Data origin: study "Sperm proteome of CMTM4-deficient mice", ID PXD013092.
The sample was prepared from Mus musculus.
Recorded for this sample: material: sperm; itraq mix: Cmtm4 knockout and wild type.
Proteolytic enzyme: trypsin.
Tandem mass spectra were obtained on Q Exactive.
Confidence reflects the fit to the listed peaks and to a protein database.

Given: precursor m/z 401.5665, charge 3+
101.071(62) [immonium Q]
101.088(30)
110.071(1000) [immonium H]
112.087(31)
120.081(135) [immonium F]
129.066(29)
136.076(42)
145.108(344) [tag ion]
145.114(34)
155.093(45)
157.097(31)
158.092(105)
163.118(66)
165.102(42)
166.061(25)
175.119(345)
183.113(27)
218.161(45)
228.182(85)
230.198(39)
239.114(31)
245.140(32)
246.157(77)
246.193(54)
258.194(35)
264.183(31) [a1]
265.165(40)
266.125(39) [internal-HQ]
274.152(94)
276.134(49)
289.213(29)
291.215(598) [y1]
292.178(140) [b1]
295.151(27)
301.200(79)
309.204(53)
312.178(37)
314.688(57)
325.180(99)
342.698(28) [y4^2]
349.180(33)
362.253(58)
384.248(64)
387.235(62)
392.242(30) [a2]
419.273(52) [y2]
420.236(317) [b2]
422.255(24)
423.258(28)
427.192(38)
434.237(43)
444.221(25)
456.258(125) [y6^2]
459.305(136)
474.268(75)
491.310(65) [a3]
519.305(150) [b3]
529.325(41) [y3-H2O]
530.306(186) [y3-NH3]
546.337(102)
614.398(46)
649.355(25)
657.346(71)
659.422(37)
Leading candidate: [+144.1021]-FQVHQQK[+144.1021], confident, 98%
Matched intensity: 55% | Backbone bonds with an ion: 5 of 6 | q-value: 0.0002 | From protein: Guanine nucleotide-exchange factor SEC12 (Preb, Q9WUQ2) | Residues the ladder does not order: H4-Q5